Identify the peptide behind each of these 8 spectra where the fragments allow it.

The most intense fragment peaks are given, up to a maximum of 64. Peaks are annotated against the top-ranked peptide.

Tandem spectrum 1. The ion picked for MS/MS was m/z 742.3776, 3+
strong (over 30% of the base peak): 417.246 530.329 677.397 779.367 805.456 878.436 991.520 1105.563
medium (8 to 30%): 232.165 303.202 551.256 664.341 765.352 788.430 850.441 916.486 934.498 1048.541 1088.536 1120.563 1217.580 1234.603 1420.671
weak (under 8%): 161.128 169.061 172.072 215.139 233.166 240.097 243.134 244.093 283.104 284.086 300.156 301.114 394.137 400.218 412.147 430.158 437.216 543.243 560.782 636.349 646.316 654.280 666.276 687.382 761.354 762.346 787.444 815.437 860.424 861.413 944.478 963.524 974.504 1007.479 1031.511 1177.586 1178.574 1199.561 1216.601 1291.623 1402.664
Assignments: 934.498 y8, 1048.541 y9, 1177.586 b11, 1291.623 b12, 646.316 b12^2, 916.486 y8-18, 1031.511 b10-18
Suggested sequence: SVKNSSFADIQNSSIKGWEK
Match confidence: about even
Precursor neutral mass: 2224.111 Da

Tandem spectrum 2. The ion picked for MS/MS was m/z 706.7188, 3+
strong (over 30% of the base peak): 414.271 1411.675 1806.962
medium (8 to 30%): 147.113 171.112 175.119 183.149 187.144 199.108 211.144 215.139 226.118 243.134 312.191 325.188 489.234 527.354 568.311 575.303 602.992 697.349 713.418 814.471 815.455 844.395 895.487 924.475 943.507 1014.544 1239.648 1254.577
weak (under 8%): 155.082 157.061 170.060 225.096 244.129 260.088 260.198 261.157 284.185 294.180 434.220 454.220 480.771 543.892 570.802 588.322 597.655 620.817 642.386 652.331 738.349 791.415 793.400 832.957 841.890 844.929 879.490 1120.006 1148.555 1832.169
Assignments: 147.113 y1, 260.198 y2, 414.271 y4, 527.354 y5, 642.386 y6, 713.418 y7, 814.471 y8, 943.507 y9, 1014.544 y10, 1239.648 y12, 1806.962 y17, 602.992 y17^3, 199.108 b2, 312.191 b3, 879.490 b8, 588.322 b11^2, 294.180 b3-18, 171.112 a2, 155.082 PG internal, 183.149 PI-28 internal, 211.144 PI internal, 226.118 PQ internal, 244.129 KD internal, 325.188 PQV internal, 568.311 PQVKD internal
Suggested sequence: TPIPQVKDPQAETADIPGIK
Match confidence: about even
Alternative assignments: TPLPQVKDPQAETADIPGIK (about even)
These differ only by I and L, which have the same mass.
Precursor neutral mass: 2117.135 Da

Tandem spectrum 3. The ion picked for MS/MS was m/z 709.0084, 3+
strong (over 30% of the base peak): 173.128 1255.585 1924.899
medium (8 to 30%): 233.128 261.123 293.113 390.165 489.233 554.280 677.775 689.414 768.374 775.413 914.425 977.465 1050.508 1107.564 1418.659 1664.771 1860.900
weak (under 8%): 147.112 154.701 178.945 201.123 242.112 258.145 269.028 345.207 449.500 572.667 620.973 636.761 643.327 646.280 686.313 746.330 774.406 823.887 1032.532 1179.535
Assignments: 147.112 y1, 689.414 y6, 345.207 y6^2, 1032.532 y9, 768.374 y13^2, 1664.771 y14, 914.425 y15^2, 1924.899 y16, 201.123 b2, 258.145 y2-18, 1418.659 y12-18, 823.887 y14-18^2, 1860.900 y16-64, 173.128 a2, 233.128 PY-28 internal, 261.123 PY internal, 293.113 YE internal, 390.165 PYE internal, 489.233 PYEV internal, 746.330 PYEVQE internal
Suggested sequence: SLPYEVQEM[Oxidation]NNDATLKEK
Match confidence: highly likely
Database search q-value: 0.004
Protein's organism: Flavobacterium johnsoniae
Precursor neutral mass: 2124.003 Da
Stretches of unproven order: S1-L2, V6-M9, N10-D12, A13-E17

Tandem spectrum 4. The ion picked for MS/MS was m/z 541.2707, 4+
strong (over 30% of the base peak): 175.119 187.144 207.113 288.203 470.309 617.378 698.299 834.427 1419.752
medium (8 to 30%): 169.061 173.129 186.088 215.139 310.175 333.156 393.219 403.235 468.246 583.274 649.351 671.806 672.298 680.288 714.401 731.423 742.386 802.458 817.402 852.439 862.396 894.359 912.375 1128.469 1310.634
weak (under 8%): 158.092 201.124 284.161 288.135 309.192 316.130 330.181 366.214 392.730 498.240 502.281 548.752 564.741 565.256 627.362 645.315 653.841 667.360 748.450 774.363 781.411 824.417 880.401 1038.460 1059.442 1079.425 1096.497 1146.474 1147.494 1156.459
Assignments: 175.119 y1, 288.203 y2, 502.281 y10^2, 333.156 b5^2, 158.092 y1-17
Suggested sequence: KYM[Oxidation]EPFSYPKTGSGAVDIR
Match confidence: highly likely
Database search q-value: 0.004
Protein's organism: Flavobacterium johnsoniae
Precursor neutral mass: 2161.054 Da
Stretches of unproven order: K1-P5, F6-P9, K10-D17

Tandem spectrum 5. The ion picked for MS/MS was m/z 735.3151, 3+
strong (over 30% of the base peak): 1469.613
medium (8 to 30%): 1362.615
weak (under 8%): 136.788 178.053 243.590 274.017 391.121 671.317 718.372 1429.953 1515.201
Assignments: 1469.613 b12
Suggested sequence: M[Oxidation]EHQYIISGM[Oxidation]SC[Carbamidomethyl]NGC[Carbamidomethyl]RTK
Match confidence: about even
Precursor neutral mass: 2202.923 Da

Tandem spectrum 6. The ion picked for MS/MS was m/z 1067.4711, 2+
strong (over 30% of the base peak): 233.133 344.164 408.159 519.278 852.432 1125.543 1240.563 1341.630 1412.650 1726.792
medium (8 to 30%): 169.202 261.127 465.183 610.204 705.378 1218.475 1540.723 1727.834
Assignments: 519.278 y5, 705.378 y7, 852.432 y8, 1125.543 y11, 1240.563 y12, 1341.630 y13, 1412.650 y14, 1540.723 y15, 1726.792 y17, 261.127 b2, 408.159 b3, 465.183 b4, 344.164 b3-64, 233.133 a2
Suggested sequence: M[Oxidation]IM[Oxidation]GEQATDSGEFSVGDTVK
Match confidence: almost certain
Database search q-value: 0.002
Protein's organism: Flavobacterium johnsoniae
Precursor neutral mass: 2132.928 Da
Stretches of unproven order: M1-I2, S10-E12, S14-V15, G16-K20

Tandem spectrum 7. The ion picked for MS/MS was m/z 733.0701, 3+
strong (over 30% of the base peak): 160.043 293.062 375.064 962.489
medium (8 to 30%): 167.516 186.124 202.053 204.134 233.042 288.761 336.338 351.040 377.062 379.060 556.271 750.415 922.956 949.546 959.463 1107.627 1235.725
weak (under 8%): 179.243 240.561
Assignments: 204.134 y2, 962.489 y10, 949.546 b9, 1107.627 b11, 1235.725 b12, 186.124 y2-18
Suggested sequence: GISVRPLPETGKPEGFTGAVGK
Match confidence: about even
Precursor neutral mass: 2196.188 Da

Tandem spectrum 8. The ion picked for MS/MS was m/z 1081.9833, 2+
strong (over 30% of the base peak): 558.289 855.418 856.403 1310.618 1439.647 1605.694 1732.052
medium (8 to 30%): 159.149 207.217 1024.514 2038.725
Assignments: 1605.694 y16, 558.289 b6, 855.418 b9, 1310.618 b14, 1439.647 b15, 856.403 b18-17^2
Suggested sequence: KAEGTAPEAPAAESESTTEASE
Match confidence: about even
Precursor neutral mass: 2161.952 Da

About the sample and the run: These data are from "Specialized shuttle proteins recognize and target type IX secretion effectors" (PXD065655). Derived from Flavobacterium johnsoniae. Cleavage enzyme: trypsin. MS instrument: Q Exactive Plus. Processing: isotope clusters collapsed and converted to charge 1; other peaks left as measured.